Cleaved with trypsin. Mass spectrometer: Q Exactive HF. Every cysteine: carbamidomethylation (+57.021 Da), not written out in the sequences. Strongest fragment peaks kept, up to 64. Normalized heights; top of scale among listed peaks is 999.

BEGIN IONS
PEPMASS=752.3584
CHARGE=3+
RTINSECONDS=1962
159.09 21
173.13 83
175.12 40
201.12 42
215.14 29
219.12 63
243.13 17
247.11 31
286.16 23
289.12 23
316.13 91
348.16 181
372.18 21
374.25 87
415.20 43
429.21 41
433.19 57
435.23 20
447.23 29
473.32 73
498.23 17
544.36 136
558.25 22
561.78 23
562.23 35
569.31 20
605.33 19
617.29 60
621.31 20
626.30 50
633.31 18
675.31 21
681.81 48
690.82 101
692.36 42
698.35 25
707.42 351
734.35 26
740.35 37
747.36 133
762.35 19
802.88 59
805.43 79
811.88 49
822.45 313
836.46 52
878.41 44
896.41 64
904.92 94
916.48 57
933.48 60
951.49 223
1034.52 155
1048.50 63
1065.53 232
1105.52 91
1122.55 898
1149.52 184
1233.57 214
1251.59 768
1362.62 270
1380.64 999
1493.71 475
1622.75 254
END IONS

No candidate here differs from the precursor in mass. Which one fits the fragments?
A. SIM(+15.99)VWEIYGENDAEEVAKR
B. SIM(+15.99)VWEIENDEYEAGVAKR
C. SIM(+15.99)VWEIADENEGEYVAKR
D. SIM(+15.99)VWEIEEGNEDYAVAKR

D - SIM(+15.99)VWEIEEGNEDYAVAKR.

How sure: confident, 99%
Fragment annotation: 159.09 -> imm(W); 173.13 -> a2; 175.12 -> y1; 201.12 -> b2; 215.14 -> int(EI-CO); 219.12 -> int(M(+15.99)V-CO); 243.13 -> int(EI); 247.11 -> int(M(+15.99)V); 286.16 -> int(VW); 316.13 -> int(WE); 348.16 -> b3; 372.18 -> int(EIE); 374.25 -> y3; 415.20 -> int(VWE); 429.21 -> b4-H2O; 433.19 -> int(M(+15.99)VW); 447.23 -> b4; 473.32 -> y4; 544.36 -> y5; 558.25 -> int(WEIE); 561.78 -> y10++; 562.23 -> int(M(+15.99)VWE); 569.31 -> b5-CH4SO; 617.29 -> y11-H2O++; 626.30 -> y11++; 633.31 -> b5; 681.81 -> y12-H2O++; 690.82 -> y12++; 698.35 -> b6-CH4SO; 707.42 -> y6; 734.35 -> a6; 747.36 -> y13++; 762.35 -> b6; 802.88 -> y14-H2O++; 811.88 -> y14++; 822.45 -> y7; 896.41 -> y15-NH3++; 904.92 -> y15++; 933.48 -> y8-H2O; 951.49 -> y8; 1048.50 -> y9-NH3; 1065.53 -> y9; 1105.52 -> y10-NH3; 1122.55 -> y10; 1233.57 -> y11-H2O; 1251.59 -> y11; 1362.62 -> y12-H2O; 1380.64 -> y12; 1493.71 -> y13; 1622.75 -> y14